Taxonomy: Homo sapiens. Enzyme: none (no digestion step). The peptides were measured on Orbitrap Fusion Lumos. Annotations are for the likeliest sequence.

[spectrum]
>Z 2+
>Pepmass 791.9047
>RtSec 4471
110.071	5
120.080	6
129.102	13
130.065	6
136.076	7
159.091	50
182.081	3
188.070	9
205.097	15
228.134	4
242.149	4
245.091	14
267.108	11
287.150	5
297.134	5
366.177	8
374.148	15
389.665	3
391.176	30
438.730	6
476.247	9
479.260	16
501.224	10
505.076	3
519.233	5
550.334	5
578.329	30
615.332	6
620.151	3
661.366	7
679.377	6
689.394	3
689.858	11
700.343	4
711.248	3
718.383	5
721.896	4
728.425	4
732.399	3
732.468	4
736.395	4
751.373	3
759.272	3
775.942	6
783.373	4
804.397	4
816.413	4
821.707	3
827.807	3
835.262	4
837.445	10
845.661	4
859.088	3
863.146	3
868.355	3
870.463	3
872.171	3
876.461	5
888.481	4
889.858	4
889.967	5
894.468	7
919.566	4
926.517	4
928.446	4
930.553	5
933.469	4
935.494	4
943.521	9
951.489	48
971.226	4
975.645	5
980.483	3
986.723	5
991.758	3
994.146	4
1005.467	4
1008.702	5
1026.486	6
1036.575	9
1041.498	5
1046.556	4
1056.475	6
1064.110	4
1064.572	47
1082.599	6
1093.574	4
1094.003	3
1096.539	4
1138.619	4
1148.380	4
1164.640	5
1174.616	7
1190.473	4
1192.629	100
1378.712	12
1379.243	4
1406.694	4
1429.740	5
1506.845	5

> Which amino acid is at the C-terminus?
It is tryptophan (W).

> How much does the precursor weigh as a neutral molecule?
It comes to 1581.795 Da, via (m/z − 1.00728) × 2.

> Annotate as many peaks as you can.
| m/z | ion |
|---|---|
| 205.097 | y1+ +W |
| 391.176 | y2+ +W |
| 519.233 | y3+ +Q |
| 267.108 | b2+ +HE |
| 366.177 | b3+ +V |
| 479.260 | b4+ +L |
| 578.329 | b5+ +V |
| 679.377 | b6+ +T |
| 736.395 | b7+ +G |
| 837.445 | b8+ +T |
| 894.468 | b9+ +G |
| 951.489 | b10+ +G |
| 476.247 | b10++ |
| 1064.572 | b11+ +I |
| 1192.629 | b12+ +Q |
| 1378.712 | b13+ +W |
| 689.858 | b13++ |
| 501.224 | y3-H2O+ |
| 661.366 | b6-H2O+ |
| 718.383 | b7-H2O+ |
| 876.461 | b9-H2O+ |
| 438.730 | b9-H2O++ |
| 933.469 | b10-H2O+ |
| 1046.556 | b11-H2O+ |
| 1174.616 | b12-H2O+ |
| 550.334 | a5+ |
| 1036.575 | a11+ |
| 1164.640 | a12+ |
| 228.134 | int(GGI) |
| 242.149 | int(IQ) |
| 110.071 | imm. H |
| 159.091 | imm. W |

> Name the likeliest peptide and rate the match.
HEVLVTGTGGIQWW [high, 99%]